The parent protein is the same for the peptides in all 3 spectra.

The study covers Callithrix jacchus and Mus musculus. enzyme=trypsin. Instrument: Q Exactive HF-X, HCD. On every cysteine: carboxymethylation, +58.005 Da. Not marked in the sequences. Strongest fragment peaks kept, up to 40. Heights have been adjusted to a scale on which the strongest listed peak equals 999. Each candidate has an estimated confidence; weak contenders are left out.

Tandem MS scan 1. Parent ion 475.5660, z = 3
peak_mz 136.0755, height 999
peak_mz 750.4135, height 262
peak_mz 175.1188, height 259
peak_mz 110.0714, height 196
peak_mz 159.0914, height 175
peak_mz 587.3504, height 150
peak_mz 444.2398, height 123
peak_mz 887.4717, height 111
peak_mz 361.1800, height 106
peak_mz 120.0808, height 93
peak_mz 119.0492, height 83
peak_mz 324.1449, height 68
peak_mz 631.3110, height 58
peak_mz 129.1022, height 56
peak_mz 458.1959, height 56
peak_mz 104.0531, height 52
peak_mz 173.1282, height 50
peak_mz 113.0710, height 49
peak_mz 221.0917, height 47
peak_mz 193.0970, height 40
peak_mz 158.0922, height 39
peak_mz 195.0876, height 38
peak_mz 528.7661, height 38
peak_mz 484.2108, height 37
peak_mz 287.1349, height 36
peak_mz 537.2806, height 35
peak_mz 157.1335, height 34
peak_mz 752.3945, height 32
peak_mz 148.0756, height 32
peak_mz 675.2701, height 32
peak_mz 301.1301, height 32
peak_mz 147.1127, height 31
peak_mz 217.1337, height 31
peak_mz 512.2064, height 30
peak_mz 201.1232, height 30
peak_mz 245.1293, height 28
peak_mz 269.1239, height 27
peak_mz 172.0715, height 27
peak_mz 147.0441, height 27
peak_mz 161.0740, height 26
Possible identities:
1. YGMWHYLLGER (99%)
Peak annotations: imm M (104.0531), imm H (110.0714), imm Y (136.0755), y1-17 (158.0922), imm W (159.0914), y1 (175.1188), a2 (193.0970), b2 (221.0917), y2-17 (287.1349), internal-HY (301.1301), internal-WH (324.1449), y3 (361.1800), y7^2 (444.2398), internal-GMWH (512.2064), y8-17^2 (528.7661), y8^2 (537.2806), y5 (587.3504), y10^2 (631.3110), b5 (675.2701), y6 (750.4135), y7 (887.4717)

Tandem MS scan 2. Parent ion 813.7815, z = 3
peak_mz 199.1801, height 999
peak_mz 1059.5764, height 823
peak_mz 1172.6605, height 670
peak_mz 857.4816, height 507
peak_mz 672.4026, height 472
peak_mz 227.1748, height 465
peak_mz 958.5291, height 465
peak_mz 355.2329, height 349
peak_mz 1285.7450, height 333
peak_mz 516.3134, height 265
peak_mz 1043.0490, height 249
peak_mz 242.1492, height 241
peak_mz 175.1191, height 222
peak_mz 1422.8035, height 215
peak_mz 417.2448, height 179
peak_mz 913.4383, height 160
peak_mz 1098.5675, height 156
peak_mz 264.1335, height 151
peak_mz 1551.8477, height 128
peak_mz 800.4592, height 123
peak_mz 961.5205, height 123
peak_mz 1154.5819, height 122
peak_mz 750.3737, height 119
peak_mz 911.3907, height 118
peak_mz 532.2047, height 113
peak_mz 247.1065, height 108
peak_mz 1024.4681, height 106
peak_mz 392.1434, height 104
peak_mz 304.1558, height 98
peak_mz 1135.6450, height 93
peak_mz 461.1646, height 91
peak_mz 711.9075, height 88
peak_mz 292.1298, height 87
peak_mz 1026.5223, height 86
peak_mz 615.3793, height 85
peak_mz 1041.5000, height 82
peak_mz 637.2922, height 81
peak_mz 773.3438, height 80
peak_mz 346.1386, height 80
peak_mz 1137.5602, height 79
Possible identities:
1. LLQYADALEHLLTTGQGVVLER (99%)
Peak annotations: y1 (175.1191), a2 (199.1801), b2 (227.1748), internal-LQ (242.1492), internal-QY-28 (264.1335), internal-QY (292.1298), b3 (355.2329), y3 (417.2448), y4 (516.3134), y5 (615.3793), y6 (672.4026), y13^2 (711.9075), y7 (800.4592), y8 (857.4816), y9 (958.5291), y18^2 (961.5205), y19^2 (1043.0490), y10 (1059.5764), y20-17^2 (1098.5675), b10-17 (1137.5602), b10 (1154.5819), y11 (1172.6605), y12 (1285.7450), y13 (1422.8035), y14 (1551.8477)

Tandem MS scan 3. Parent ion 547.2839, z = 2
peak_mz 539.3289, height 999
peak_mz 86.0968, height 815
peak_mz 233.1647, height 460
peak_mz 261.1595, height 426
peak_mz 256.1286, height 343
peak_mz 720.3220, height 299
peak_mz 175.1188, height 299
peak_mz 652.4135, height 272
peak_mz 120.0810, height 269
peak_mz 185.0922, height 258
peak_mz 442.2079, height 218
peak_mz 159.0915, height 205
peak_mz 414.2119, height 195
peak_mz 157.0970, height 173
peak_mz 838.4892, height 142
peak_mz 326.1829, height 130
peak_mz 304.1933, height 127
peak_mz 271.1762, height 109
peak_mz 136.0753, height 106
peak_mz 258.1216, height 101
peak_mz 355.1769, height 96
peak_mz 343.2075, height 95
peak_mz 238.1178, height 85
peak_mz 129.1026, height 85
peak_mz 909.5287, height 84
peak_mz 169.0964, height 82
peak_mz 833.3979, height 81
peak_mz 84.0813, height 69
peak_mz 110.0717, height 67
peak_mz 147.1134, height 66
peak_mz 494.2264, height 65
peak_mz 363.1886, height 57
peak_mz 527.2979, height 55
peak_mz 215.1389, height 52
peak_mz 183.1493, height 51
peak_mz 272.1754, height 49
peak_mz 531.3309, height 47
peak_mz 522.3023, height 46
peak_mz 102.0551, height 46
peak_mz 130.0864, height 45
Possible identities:
1. IFLPEMSEK (99%)
Peak annotations: imm K-17 (84.0813), imm L/I (86.0968), imm E (102.0551), imm F (120.0810), y1-18 (129.1026), y1-17 (130.0864), y1 (147.1134), a2 (233.1647), b2 (261.1595), y3 (363.1886), y4 (494.2264), y6 (720.3220), y7 (833.3979)
Probably co-isolated: SPAWIPVPAR (2+), giving y1 (175.1188), b2 (185.0922), b3 (256.1286), y3 (343.2075), b4 (442.2079), y5 (539.3289), y6 (652.4135), y7 (838.4892), y8 (909.5287)

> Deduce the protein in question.
NADH dehydrogenase [ubiquinone] 1 alpha subcomplex subunit 10, mitochondrial (NDUFA10, A0A8I4A474, Callithrix jacchus).

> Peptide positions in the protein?
YGMWHYLLGER (38-48), LLQYADALEHLLTTGQGVVLER (140-161), IFLPEMSEK (244-252).

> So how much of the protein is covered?
The coverage comes to 42 of 379 residues, or 11%.